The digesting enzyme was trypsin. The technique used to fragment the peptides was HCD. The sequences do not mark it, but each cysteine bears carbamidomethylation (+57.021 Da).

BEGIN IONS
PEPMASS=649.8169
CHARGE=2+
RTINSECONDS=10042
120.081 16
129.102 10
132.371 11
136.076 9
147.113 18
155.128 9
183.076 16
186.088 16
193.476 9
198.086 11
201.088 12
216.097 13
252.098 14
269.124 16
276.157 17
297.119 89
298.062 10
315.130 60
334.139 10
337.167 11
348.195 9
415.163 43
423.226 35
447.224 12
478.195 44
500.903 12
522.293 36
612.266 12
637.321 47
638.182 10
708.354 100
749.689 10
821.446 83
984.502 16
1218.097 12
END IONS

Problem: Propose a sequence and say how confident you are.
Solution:
* [+42.0106]-GTNYLADVFEK	very high

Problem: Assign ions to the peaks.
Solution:
- y6, 708.354
- b3-H2O, 297.119
- y7, 821.446
- b3, 315.130
- y5, 637.321
- b4, 478.195
- y4, 522.293
- y3, 423.226
- y1, 147.113
- y2, 276.157
- y8, 984.502
- b2-H2O, 183.076
- imm(F), 120.081
- internal-TN, 216.097
- b2, 201.088
- internal-TN-H2O, 198.086
- y1-H2O, 129.102
- imm(Y), 136.076
- internal-YLA, 348.195

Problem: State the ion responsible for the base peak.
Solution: m/z 708.354 represents y6, namely the last 6 residues (ADVFEK), charge 1+.

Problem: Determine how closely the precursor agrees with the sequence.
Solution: The calculated value is m/z 649.8168, and the resulting error is +0.2 ppm.